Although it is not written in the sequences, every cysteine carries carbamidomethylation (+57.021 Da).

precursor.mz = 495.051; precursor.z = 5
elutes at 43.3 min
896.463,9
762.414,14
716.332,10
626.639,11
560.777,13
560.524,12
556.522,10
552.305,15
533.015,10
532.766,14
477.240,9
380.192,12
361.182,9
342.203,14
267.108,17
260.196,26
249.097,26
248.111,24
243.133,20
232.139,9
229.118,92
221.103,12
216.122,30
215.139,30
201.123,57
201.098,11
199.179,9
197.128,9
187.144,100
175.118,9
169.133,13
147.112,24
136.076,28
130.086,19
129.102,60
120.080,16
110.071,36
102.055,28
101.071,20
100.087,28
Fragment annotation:
101.071 immonium Q
102.055 immonium E
110.071 immonium H
129.102 y1-H2O
130.086 y1-NH3
136.076 immonium Y
147.112 y1
187.144 a2
197.128 b2-H2O
215.139 b2
260.196 y2
380.192 IEH internal
552.305 y4
626.639 y15+++
896.463 y7
Interpretation: TIEHLTCVNHQLESEKYELK
Est. probability: 0.90
Modifications: only the fixed ones
Formula: C107H171N29O36S
Calculated mass: 2470.2162 Da
Cleavages seen: 6 of 19
Protein: Centrosomal protein of 135 kDa (CEP135, Q66GS9)
Taxon: Homo sapiens
Stretches of unproven order: T1-I2, E3-L5, T6-E13, S14-K16, Y17-E18

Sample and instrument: The sample material stems from Homo sapiens. Conditions of this sample: material: ejaculated spermatozoa. Protease used: trypsin. The method of fragmentation was HCD.